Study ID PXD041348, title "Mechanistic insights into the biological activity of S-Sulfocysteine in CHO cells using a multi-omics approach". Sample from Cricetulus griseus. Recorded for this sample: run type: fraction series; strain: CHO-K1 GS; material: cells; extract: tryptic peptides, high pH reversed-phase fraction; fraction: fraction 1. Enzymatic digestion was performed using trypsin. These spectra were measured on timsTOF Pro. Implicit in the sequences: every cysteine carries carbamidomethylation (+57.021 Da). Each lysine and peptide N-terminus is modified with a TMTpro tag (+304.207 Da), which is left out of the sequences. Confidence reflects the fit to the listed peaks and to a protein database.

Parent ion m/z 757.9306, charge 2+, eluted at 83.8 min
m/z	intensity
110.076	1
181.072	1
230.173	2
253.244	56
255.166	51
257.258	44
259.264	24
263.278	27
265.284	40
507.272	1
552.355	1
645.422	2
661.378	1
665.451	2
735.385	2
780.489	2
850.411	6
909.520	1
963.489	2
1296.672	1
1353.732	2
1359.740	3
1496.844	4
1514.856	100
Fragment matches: 665.451 (y3), 909.520 (y5), 507.272 (b2), 735.385 (b4), 850.411 (b5), 963.489 (b6), 1514.856 (parent)
Peptide call: SDVEDLTK - favoured, 80%